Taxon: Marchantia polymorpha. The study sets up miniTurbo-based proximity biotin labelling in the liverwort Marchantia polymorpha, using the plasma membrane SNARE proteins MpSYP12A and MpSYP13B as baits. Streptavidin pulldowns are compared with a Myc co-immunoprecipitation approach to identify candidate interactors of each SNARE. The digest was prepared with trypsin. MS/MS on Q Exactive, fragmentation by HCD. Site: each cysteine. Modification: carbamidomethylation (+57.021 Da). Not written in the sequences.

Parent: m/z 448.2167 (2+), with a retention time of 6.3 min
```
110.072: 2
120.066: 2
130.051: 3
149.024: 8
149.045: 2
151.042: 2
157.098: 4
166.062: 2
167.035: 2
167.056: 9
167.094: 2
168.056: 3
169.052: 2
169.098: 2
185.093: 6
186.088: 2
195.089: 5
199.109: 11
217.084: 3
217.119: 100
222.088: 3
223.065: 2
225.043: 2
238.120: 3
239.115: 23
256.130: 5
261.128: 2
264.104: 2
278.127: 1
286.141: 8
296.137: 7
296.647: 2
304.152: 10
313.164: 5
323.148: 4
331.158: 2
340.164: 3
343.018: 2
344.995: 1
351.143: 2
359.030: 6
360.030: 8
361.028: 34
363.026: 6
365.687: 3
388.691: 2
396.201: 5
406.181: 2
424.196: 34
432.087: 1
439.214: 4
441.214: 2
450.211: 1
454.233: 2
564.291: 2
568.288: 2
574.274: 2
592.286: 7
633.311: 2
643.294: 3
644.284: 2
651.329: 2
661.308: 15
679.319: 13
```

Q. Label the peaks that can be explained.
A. Imm-H (110.072) | y1 (120.066) | int. SP-CO (157.098) | int. HG-CO (167.094) | int. PA (169.098) | int. SP (185.093) | int. GQ (186.088) | int. HG (195.089) | y2-H2O (199.109) | y2 (217.119) | int. PAS-H2O (238.120) | b2 (239.115) | int. PAS (256.130) | b5²⁺ (261.128) | b3-H2O (278.127) | y3-H2O (286.141) | b3 (296.137) | b6²⁺ (296.647) | y3 (304.152) | int. HGQ (323.148) | b7-H2O²⁺ (331.158) | b7²⁺ (340.164) | b8²⁺ (388.691) | a4 (396.201) | b4-H2O (406.181) | b4 (424.196) | precursor-H2O²⁺ (439.214) | y5-H2O (454.233) | a6 (564.291) | b6-H2O (574.274) | b6 (592.286) | a7 (651.329) | b7-H2O (661.308) | b7 (679.319)

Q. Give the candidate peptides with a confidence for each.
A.
- THGQPASPT - 0.99

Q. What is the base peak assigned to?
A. The signal at m/z 217.119 is annotated y2: the last 2 residues (PT), charge 1+.

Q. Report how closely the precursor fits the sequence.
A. The error is -0.8 ppm relative to the theoretical m/z of 448.2170.

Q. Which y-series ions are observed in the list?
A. y1, y2 and y3.

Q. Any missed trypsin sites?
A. No missed sites.